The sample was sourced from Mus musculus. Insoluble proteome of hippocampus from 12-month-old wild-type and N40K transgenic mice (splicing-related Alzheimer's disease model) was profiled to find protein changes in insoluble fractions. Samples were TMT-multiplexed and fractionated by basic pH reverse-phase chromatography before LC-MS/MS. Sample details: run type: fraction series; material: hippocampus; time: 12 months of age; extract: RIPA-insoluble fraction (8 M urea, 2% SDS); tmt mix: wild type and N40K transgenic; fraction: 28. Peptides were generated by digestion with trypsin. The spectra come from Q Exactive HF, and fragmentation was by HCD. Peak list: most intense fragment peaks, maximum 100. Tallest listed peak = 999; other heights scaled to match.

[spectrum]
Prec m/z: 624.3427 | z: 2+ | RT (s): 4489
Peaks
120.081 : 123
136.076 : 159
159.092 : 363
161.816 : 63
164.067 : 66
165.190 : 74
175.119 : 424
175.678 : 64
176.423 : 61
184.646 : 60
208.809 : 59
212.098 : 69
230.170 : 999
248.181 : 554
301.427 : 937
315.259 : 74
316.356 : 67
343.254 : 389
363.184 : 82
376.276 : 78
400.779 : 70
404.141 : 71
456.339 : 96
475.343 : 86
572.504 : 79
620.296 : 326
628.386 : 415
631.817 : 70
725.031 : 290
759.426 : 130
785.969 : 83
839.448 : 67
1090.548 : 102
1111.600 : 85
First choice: (tmt)-LLGDMWQR
Conf.: 95%
Bond coverage: 5 of 7
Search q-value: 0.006
Residues whose order the peaks leave open: G3-D4, W6-Q7
Assigned peaks:
| m/z | ion |
|---|---|
| 159.092 | Imm-W |
| 175.119 | y(1) |
| 230.170 | whole tag |
| 315.259 | a(1) |
| 343.254 | b(1) |
| 456.339 | b(2) |
| 620.296 | y(4) |
| 628.386 | b(4) |
| 759.426 | b(5) |